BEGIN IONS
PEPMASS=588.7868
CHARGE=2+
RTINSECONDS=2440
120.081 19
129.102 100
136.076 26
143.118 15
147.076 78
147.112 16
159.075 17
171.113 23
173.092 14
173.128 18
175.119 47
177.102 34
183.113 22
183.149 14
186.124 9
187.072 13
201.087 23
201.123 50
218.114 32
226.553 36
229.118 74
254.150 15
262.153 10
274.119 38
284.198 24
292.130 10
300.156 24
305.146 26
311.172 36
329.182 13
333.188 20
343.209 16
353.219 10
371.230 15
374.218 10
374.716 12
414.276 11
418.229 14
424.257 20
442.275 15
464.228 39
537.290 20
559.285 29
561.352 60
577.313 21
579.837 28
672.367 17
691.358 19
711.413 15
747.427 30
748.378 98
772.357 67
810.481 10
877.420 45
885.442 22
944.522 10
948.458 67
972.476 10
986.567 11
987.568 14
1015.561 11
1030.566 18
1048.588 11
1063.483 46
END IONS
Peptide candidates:
1. LDAEGNIMASR (prob. 99%)
Calculated mass: 1175.5605 Da; Precursor mass error: -1.2 ppm; Matched intensity: 32%; Taxon: Fervidobacterium pennivorans; Precursor neutral mass: 1175.559 Da; Residues whose order the peaks leave open: none
Annotated peaks: 175.119 y1, 201.123 a2, 229.118 b2, 262.153 y2, 300.156 b3, 333.188 y3, 464.228 y4, 577.313 y5, 691.358 y6, 748.378 y7, 877.420 y8, 948.458 y9, 1063.483 y10

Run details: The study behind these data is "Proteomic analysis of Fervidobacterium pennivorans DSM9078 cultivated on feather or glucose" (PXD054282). Sample: Fervidobacterium pennivorans DSM 9078. Sample details: strain: DSM 9078; genome: CP003260. Peptides were generated by digestion with trypsin. Instrument used: Orbitrap Exploris 480.